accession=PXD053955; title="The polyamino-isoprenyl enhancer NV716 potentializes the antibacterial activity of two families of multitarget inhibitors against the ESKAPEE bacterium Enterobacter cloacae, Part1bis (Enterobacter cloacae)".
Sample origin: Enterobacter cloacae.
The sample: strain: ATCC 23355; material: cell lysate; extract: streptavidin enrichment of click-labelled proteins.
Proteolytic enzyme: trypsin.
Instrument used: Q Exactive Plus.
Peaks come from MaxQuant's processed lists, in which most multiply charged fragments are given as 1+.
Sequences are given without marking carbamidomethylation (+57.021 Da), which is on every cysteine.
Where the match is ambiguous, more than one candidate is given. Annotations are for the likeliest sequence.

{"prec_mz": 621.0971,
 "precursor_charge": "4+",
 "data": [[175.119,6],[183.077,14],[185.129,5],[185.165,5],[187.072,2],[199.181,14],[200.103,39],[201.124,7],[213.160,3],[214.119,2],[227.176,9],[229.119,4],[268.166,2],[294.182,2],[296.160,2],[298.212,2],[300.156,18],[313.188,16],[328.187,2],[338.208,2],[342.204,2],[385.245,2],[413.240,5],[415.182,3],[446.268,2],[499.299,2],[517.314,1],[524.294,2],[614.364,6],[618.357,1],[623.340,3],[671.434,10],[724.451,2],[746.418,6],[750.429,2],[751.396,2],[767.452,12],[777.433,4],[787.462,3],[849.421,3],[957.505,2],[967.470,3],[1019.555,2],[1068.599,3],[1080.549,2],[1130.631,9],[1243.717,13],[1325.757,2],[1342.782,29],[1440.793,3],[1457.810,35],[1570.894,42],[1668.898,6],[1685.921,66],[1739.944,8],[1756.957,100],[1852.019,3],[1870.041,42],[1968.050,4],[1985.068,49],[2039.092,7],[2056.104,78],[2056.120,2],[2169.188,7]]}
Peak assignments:
175.119 y1 +R
671.434 y5
1130.631 y9
1243.717 y10 +L
1342.782 y11 +V
1457.810 y12 +D
1570.894 y13 +L
1685.921 y14 +D
1756.957 y15 +A
1870.041 y16 +L
1985.068 y17 +D
2056.104 y18 +A
2169.188 y19 +L
200.103 b2 +AQ
313.188 b3 +L
1325.757 y11-NH3
1440.793 y12-NH3
777.433 y13-NH3 2+
1668.898 y14-NH3
1739.944 y15-NH3
1852.019 y16-H2O
1968.050 y17-NH3
2039.092 y18-NH3
1019.555 y18-H2O 2+
183.077 b2-NH3
296.160 b3-NH3
185.129 internal LA
185.165 internal VL-CO
187.072 internal AD
199.181 internal LL-CO
201.124 internal LS
213.160 internal VL
227.176 internal LL
229.119 internal DL
298.212 internal LLA
300.156 internal LAD
328.187 internal LDV
342.204 internal DLL
413.240 internal LLAD
415.182 internal DLAD
Best hit: AQLLADLADLDVLSKEDLLNRR
How sure: 0.99
Mods: none
Theoretical neutral mass: 2480.3599 Da
Precursor mass error: -0.2 ppm
Matched intensity: 91%
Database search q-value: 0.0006
Neutral mass: 2480.359 Da
Residues whose order the peaks leave open: A1-Q2, S14-D17, L18-R21